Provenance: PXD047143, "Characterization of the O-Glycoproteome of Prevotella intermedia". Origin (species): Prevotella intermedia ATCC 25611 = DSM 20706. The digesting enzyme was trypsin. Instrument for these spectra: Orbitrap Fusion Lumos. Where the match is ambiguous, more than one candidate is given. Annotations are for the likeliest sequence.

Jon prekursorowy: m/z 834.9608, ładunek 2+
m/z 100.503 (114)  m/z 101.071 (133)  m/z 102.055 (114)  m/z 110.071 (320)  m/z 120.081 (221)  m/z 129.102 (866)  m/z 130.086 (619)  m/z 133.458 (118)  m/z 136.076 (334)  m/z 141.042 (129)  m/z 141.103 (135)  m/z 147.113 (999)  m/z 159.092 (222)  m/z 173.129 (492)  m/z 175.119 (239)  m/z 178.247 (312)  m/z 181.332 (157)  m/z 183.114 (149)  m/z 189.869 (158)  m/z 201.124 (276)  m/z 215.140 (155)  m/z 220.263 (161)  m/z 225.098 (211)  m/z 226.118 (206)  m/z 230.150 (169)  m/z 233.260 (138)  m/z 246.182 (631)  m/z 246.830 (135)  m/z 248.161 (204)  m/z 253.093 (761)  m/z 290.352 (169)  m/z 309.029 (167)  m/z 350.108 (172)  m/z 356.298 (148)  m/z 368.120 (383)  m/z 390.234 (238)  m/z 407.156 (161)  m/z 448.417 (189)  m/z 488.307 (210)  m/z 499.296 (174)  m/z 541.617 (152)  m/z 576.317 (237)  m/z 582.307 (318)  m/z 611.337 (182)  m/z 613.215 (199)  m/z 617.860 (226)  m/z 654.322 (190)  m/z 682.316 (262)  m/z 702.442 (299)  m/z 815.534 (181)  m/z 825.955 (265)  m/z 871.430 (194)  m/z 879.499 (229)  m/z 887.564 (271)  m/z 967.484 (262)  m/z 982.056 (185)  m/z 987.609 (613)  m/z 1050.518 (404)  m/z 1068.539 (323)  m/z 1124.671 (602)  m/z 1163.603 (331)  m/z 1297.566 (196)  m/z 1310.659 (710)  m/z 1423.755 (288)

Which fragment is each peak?
immonium Q 101.07
immonium E 102.06
immonium H 110.07
y1-H2O+ 129.10
y1-NH3+ 130.09
y1+ 147.11
a2+ 173.13
b2-H2O+ 183.11
b2+ 201.12
int. LT 215.14
y2+ 246.18
y4+ 488.31
b11-H2O++ 582.31
y11-H2O++ 617.86
a6+ 654.32
b6+ 682.32
y6+ 702.44
prec-H2O++ 825.96
b9+ 967.48
y9+ 987.61
b10-H2O+ 1050.52
b10+ 1068.54
y10+ 1124.67
b11-H2O+ 1163.60
b12+ 1310.66
b13+ 1423.76

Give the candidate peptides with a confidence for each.
SLSEQHTALTLEIVK
Confidence in the match: near certain

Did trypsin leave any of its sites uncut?
No, none.

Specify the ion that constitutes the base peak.
The peak at m/z 147.113 is the ion y1+, which here means the last residue (K), charge 1+.